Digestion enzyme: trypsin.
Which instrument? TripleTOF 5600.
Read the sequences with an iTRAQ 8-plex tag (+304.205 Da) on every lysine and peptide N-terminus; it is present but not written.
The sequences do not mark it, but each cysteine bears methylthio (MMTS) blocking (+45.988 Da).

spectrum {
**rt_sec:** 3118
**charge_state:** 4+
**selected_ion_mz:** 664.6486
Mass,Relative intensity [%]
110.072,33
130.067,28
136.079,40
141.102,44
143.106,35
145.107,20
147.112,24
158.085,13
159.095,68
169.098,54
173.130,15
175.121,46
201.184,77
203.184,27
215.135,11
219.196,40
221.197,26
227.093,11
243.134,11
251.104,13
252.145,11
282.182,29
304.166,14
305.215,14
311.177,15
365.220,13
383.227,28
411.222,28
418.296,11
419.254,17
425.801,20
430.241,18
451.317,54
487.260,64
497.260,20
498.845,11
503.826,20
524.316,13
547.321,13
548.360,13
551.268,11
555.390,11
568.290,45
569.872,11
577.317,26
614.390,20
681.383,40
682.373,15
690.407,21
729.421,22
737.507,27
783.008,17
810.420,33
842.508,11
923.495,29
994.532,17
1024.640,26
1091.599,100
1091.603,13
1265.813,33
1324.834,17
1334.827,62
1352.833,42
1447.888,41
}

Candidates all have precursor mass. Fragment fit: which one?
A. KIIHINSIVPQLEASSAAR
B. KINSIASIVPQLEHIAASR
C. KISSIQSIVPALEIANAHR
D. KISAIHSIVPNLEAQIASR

C, that is, KISSIQSIVPALEIANAHR. Matched b and y ion counts: 3 for A, 3 for B, 13 for C and 3 for D.

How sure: confident, 99%
Identified fragments: y10 = 1091.60, b7-H2O = 1334.83, y1 = 175.12, y5 = 568.29, b7 = 1352.83, b8-H2O = 1447.89, y6 = 681.38, H immonium = 110.07, y7 = 810.42, b6 = 1265.81, y8 = 923.50, int. PAL = 282.18, int. PALE = 411.22, b1 = 737.51, b4-H2O(2+) = 503.83, b2(2+) = 425.80, y4 = 497.26, a7 = 1324.83, b9(2+) = 783.01, y9 = 994.53, tag ion = 305.22, y5-NH3 = 551.27